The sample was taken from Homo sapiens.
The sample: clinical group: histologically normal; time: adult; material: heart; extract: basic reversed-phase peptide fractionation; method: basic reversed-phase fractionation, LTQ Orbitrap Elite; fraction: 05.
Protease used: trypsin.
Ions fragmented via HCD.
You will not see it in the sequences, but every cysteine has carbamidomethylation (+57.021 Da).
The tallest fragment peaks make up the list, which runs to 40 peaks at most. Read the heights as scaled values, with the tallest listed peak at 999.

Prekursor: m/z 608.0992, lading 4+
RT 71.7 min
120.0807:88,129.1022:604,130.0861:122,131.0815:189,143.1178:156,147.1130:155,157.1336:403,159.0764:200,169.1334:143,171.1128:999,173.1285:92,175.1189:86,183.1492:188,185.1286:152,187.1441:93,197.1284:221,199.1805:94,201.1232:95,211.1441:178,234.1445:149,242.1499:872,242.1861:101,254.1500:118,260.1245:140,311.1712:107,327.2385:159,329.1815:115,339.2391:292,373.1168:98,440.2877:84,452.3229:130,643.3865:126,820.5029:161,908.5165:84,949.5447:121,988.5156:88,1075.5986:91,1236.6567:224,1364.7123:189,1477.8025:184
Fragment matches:
147.1130 → y1
234.1445 → y2
820.5029 → y7
949.5447 → y8
1236.6567 → y11
1364.7123 → y12
1477.8025 → y13
908.5165 → y16++
171.1128 → b2
242.1499 → b3
129.1022 → y1-H2O
130.0861 → y1-NH3
143.1178 → a2
131.0815 → SA-CO internal
157.1336 → AL-CO internal
159.0764 → SA internal
173.1285 → LS-CO internal
183.1492 → PL-CO internal
185.1286 → AL internal
201.1232 → LS internal
211.1441 → PL internal
242.1861 → LK internal
260.1245 → SAT internal
329.1815 → GALS internal
339.2391 → PLK internal
440.2877 → TPLK internal
452.3229 → PLKI internal
120.0807 → Imm-F
Peptide: IGALSATPLKIQGTEEGIRIFSK
Estimated confidence: 90%
Chemical formula: C109H185N29O33 | Calculated monoisotopic mass: 2428.3690 Da | Share of listed intensity explained: 82% | Backbone bonds with an ion: 10 of 22 | Source protein: Myomesin-3 (MYOM3, Q5VTT5) | Protein positions: 1219-1241 | Neutral mass: 2428.368 Da